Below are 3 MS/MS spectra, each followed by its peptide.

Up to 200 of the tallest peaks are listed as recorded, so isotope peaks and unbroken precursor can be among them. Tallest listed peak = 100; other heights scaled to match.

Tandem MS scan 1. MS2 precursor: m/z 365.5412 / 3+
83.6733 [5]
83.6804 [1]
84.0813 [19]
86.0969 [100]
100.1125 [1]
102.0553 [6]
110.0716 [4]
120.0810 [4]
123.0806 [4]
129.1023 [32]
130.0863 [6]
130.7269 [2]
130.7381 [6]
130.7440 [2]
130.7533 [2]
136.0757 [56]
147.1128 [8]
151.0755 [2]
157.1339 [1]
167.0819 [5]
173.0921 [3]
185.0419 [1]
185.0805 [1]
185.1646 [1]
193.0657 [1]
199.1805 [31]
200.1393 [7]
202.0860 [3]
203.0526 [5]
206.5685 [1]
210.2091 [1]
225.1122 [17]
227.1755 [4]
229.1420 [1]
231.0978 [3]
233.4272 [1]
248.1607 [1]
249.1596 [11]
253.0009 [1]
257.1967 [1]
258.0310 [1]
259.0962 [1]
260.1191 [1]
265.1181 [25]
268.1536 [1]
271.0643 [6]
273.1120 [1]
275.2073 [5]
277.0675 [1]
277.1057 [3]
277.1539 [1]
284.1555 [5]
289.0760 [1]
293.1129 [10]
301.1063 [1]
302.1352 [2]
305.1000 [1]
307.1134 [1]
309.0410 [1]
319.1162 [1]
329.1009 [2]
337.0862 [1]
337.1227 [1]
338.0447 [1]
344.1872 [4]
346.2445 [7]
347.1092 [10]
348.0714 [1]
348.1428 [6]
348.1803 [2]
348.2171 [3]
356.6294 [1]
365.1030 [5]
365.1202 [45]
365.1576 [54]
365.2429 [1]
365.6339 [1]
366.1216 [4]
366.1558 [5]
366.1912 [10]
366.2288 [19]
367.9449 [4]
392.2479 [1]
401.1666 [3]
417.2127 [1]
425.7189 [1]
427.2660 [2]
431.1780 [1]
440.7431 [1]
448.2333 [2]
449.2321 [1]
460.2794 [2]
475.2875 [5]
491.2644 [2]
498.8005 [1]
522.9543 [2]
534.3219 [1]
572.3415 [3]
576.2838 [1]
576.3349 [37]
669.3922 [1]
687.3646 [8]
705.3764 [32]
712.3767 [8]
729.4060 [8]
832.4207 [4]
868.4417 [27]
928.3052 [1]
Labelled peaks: y(1) 147.1128 | y(2) 275.2073 | y(3) 346.2445 | y(4) 475.2875 | y(5) 576.3349 | y(6) 705.3764 | y(7) 868.4417 | y(8)(2+) 491.2644 | b(2) 227.1755 | y(1)-H2O 129.1023 | y(1)-NH3 130.0863 | y(2)-H2O 257.1967 | y(4)-H2O(2+) 229.1420 | y(6)-H2O 687.3646 | y(6)-H2O(2+) 344.1872 | y(7)-H2O(2+) 425.7189 | a(2) 199.1805 | int. AK 200.1393 | int. ET 231.0978 | int. IY-CO 249.1596 | int. YE-CO 265.1181 | int. IY 277.1539 | int. YE 293.1129 | int. TEA 302.1352 | int. ETEA 431.1780 | immonium K-NH3 84.0813 | immonium L/I 86.0969 | immonium E 102.0553 | immonium Y 136.0757
Shortlist: {"LIYETEAKK": "99%"}
Modifications: none
Formula: C50H83N11O16
Monoisotopic mass: 1093.6019 Da
Intensity explained: 59%
Bonds covered: 8 of 8
Neutral mass: 1093.602 Da

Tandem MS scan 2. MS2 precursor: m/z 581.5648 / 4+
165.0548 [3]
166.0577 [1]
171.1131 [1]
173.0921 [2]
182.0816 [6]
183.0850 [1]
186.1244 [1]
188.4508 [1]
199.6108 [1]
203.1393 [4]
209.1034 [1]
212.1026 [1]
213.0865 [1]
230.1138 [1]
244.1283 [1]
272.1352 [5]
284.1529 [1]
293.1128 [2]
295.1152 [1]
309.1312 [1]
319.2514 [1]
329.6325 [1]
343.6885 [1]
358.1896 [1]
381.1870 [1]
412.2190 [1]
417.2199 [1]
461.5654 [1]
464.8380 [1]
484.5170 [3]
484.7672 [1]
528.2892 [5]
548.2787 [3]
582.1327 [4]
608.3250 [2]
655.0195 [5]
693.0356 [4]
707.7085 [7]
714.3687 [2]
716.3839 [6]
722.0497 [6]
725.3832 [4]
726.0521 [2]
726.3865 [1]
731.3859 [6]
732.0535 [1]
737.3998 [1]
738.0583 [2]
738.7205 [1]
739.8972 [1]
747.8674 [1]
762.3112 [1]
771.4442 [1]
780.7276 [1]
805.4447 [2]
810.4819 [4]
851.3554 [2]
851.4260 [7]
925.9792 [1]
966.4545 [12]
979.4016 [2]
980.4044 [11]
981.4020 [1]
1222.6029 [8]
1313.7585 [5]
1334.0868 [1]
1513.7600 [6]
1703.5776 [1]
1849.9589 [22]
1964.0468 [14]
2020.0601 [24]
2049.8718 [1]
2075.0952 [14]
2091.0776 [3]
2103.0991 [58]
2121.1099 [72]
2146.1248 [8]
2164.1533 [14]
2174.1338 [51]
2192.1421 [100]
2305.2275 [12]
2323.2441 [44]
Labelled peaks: y(2) 203.1393 | y(8) 810.4819 | y(14)(2+) 805.4447 | b(2) 272.1352 | b(4) 528.2892 | b(5) 714.3687 | b(6) 851.4260 | b(7) 966.4545 | b(9) 1222.6029 | b(11) 1513.7600 | b(14) 1849.9589 | b(15)(3+) 655.0195 | b(16) 2020.0601 | b(17) 2121.1099 | b(17)(3+) 707.7085 | b(18) 2192.1421 | b(18)(3+) 731.3859 | b(17)-H2O 2103.0991 | b(18)-H2O 2174.1338 | a(18) 2164.1533 | parent 2323.2441 | int. LG 171.1131 | int. TA 173.0921 | int. AH 209.1034 | int. GTA-H2O 212.1026 | int. GTA 230.1138 | int. DK 244.1283 | int. HDK 381.1870
Shortlist: {"RDQKWHDKQYKKAHLGTAL": "99%"}
Modifications: none
Formula: C104H163N33O28
Monoisotopic mass: 2322.2345 Da
Intensity explained: 76%
Bonds covered: 12 of 18
Neutral mass: 2322.230 Da

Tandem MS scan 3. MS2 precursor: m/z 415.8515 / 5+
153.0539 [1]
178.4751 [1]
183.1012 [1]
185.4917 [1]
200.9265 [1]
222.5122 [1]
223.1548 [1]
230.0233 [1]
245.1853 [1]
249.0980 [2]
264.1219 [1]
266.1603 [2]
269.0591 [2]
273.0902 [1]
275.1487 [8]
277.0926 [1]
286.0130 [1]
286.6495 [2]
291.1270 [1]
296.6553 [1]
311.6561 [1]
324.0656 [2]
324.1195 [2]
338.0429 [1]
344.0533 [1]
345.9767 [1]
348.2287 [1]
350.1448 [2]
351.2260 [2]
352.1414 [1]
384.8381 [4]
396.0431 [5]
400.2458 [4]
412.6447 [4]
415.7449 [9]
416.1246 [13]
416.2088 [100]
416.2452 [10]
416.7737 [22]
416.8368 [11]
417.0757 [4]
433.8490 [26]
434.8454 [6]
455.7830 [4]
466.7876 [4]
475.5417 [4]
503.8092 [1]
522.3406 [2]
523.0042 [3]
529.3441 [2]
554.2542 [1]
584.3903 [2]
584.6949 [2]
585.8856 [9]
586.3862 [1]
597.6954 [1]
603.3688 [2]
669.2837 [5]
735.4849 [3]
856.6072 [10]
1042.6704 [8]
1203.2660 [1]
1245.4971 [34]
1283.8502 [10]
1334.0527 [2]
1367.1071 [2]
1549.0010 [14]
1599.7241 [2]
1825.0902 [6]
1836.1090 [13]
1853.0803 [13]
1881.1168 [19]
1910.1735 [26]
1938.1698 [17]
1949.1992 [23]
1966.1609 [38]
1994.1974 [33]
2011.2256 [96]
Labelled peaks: y(2) 245.1853 | y(7) 856.6072 | y(9) 1042.6704 | y(9)(3+) 348.2287 | y(10)(2+) 585.8856 | y(11) 1283.8502 | y(13) 1549.0010 | y(16)-H2O 1910.1735 | b(3)-CH4SO 350.1448 | y(10)(2+) 13C 586.3862
Shortlist: {"M[+15.9949]EHIHKLKADKARKKLL": "85%", "none of these": "15%"}
Modifications: oxidation on M1
Formula: C92H163N29O23S
Monoisotopic mass: 2074.2197 Da
Intensity explained: 12%
Bonds covered: 6 of 16
Neutral mass: 2074.221 Da

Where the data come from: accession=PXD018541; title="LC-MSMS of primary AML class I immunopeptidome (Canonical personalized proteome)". Origin (species): Homo sapiens. The study sought tumor-specific antigens for an anti-leukemia vaccine by deep profiling of MHC class I-presented peptides from primary acute myeloid leukemia samples of 19 patients. Immunopeptidomes were searched against personalized canonical proteomes derived from each patient's RNA sequencing. One patient sample was expanded as a xenograft tumor in immunodeficient mice. Was there a digestion step? No, the peptides were measured without protease treatment. The experiment used Q Exactive HF as its mass spectrometer.